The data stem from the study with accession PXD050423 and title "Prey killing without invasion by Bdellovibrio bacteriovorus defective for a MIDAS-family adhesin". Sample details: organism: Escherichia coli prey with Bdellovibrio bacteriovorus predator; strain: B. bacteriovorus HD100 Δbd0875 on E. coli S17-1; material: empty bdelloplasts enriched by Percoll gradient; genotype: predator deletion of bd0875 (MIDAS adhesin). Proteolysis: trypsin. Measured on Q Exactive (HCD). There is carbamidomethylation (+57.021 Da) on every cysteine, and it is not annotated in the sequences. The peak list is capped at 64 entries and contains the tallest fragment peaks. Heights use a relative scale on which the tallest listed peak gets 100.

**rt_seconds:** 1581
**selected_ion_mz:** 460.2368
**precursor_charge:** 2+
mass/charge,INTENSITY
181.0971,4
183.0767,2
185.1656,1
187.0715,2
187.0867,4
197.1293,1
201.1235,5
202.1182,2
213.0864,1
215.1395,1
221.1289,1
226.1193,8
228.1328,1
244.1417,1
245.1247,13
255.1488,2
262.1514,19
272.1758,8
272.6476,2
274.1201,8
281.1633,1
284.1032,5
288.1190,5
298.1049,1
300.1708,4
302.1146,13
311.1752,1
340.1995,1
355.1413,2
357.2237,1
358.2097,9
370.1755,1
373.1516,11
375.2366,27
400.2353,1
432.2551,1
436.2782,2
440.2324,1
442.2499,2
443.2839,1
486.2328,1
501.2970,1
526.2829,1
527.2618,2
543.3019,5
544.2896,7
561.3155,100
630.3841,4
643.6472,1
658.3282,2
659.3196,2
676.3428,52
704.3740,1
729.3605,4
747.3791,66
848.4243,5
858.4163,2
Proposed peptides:
* ATADWLSR, probability 0.99
Precursor error: +3.4 ppm; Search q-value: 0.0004
Fragment matches: 187.07 is AD internal | 201.12 is LS internal | 226.12 is b3-H2O | 244.14 is y2-H2O | 245.12 is y2-NH3 | 262.15 is y2 | 272.18 is WL-CO internal | 272.65 is y4-NH3++ | 274.12 is DW-CO internal | 281.16 is y4++ | 288.12 is TAD internal | 300.17 is WL internal | 302.11 is DW internal | 357.22 is y3-H2O | 358.21 is y3-NH3 | 373.15 is ADW internal | 375.24 is y3 | 486.23 is ADWL internal | 543.30 is y4-H2O | 544.29 is y4-NH3 | 561.32 is y4 | 658.33 is b6 | 659.32 is y5-NH3 | 676.34 is y5 | 747.38 is y6 | 848.42 is y7